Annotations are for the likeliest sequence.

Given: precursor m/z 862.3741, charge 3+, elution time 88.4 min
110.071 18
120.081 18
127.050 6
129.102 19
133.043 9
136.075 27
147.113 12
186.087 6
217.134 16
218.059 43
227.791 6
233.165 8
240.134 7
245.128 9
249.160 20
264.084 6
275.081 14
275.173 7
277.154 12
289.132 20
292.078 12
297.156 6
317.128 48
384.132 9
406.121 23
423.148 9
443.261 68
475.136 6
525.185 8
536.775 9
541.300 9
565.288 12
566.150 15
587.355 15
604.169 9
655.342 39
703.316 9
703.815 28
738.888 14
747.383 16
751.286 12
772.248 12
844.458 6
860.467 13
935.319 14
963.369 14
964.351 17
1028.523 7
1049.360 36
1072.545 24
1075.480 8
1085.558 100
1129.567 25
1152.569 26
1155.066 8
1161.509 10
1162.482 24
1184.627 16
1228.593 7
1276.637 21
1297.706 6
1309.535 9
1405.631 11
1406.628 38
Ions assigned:
ion	m/z
y1 +K	147.113
y6	587.355
y7 +C[Carbamidomethyl]	747.383
y8 +I	860.467
y10 +PD	1072.545
y10++	536.775
y11 +G	1129.567
y11++	565.288
y12 +F	1276.637
b3 +DMH	384.132
b7	772.248
b8 +Y	935.319
b9 +N	1049.360
b9++	525.185
y1-H2O	129.102
y21-NH3++	1161.509
b4-H2O	423.148
immonium H	110.071
immonium F	120.081
immonium C(cam)	133.043
immonium Y	136.075
Potential peptides:
  DMHGDSEYNIM[Oxidation]FGPDIC[Carbamidomethyl]GPGTKK	0.99
Molecular formula: C109H165N29O38S3
Calculated monoisotopic mass: 2584.1032 Da
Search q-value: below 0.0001
Observed mass: 2584.100 Da

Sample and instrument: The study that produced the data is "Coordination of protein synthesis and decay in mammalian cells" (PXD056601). Material from Mus musculus was analysed. Proteins were digested with trypsin. Instrument: Orbitrap Exploris 480; fragmentation: HCD.